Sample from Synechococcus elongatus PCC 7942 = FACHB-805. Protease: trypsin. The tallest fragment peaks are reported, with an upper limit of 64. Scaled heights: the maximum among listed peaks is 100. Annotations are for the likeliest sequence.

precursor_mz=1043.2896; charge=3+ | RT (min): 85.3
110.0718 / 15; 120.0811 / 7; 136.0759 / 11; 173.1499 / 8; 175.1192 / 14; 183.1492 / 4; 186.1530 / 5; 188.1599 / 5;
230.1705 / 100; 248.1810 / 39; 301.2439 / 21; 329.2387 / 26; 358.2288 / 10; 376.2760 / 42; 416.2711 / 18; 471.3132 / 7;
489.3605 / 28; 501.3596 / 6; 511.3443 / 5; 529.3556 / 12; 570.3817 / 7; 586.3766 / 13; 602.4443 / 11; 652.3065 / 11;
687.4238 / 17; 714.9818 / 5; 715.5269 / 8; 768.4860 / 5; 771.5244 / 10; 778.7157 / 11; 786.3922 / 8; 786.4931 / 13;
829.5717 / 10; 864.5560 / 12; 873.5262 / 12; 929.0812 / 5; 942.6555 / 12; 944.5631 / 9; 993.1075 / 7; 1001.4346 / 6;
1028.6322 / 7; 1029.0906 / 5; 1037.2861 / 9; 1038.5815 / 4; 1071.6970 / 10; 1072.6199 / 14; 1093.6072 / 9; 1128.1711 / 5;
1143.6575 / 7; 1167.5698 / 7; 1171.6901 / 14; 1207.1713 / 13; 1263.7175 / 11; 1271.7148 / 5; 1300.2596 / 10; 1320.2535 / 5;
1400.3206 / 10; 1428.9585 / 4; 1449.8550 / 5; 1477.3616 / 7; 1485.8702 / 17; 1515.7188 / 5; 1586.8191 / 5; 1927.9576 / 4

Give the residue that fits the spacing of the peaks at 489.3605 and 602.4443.
Observed 113.0838, residue mass 113.0841, matched to leucine or isoleucine (L/I).

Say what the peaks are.
m/z 376.2760: y(1)
m/z 489.3605: y(2)
m/z 602.4443: y(3)
m/z 715.5269: y(4)
m/z 829.5717: y(5)
m/z 942.6555: y(6)
m/z 1071.6970: y(7)
m/z 1428.9585: y(8)
m/z 714.9818: y(8)++
m/z 771.5244: y(9)++
m/z 864.5560: y(11)++
m/z 929.0812: y(12)++
m/z 993.1075: y(13)++
m/z 1028.6322: y(14)++
m/z 1128.1711: y(16)++
m/z 1171.6901: y(17)++
m/z 1300.2596: y(20)++
m/z 1400.3206: y(22)++
m/z 329.2387: b(1)
m/z 416.2711: b(2)
m/z 529.3556: b(3)
m/z 586.3766: b(4)
m/z 687.4238: b(5)
m/z 786.4931: b(6)
m/z 873.5262: b(7)
m/z 944.5631: b(8)
m/z 1072.6199: b(9)
m/z 1143.6575: b(10)
m/z 1271.7148: b(11)
m/z 1586.8191: b(14)
m/z 1029.0906: b(16)++
m/z 1093.6072: b(17)++
m/z 1207.1713: b(19)++
m/z 1263.7175: b(20)++
m/z 1320.2535: b(21)++
m/z 511.3443: b(3)-H2O
m/z 768.4860: b(6)-H2O
m/z 301.2439: a(1)
m/z 501.3596: a(3)
m/z 1037.2861: p-H2O+++
m/z 230.1705: whole tag

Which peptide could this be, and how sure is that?
[TMT6plex]-VSLGTVSAQAQEGELK[TMT6plex]ELNLILK[TMT6plex] [firm]

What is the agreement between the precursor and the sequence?
The m/z calculates to 1043.2897, so the error is -0.1 ppm.